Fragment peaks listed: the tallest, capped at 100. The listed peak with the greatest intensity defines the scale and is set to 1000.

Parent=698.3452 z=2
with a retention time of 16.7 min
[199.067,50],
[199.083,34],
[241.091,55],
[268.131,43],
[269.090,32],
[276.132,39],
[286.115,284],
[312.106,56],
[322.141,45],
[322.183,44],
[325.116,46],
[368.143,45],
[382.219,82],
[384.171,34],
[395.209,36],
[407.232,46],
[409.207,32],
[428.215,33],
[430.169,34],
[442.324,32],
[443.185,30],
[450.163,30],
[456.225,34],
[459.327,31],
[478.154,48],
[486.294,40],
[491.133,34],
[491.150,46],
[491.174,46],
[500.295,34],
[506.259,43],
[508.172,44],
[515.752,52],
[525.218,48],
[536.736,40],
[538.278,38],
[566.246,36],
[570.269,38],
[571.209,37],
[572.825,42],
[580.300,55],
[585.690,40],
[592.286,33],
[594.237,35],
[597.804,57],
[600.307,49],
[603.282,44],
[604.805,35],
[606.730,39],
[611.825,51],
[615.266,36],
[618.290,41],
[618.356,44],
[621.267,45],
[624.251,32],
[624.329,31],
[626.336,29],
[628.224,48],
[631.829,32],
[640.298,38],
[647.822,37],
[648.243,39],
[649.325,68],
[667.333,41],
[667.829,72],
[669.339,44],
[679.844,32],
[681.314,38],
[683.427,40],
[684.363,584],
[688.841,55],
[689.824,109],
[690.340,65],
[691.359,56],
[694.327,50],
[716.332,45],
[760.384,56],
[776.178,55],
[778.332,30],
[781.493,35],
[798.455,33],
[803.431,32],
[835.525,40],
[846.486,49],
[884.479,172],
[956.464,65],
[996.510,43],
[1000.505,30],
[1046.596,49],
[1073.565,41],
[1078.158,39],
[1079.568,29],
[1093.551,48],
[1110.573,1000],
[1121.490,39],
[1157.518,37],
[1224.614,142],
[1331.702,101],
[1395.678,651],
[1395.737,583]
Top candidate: (+57.02)-NNPESLPQHFR
How sure: likely
Also possible: none in contention
Precursor neutral mass: 1394.676 Da
Annotated peaks:
| m/z | ion |
|---|---|
| 269.090 | b2-NH3 |
| 286.115 | b2 |
| 322.183 | y2 |
| 667.333 | y5-NH3 |
| 684.363 | y5 |
| 689.824 | precursor-NH3^2 |
| 694.327 | b6-H2O |
| 884.479 | y7 |
| 1093.551 | y9-NH3 |
| 1110.573 | y9 |
| 1224.614 | y10 |
| 1395.678 | precursor |

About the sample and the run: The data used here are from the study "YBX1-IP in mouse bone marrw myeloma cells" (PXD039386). The sample was prepared from Mus musculus. Experimental condition: material: bone marrow myeloma cells; treatment: immunoprecipitation with anti-YBX1 antibody; extract: YBX1 immunoprecipitate, in-gel trypsin digest. The peptides result from digestion with trypsin. Measured on Q Exactive HF (CID).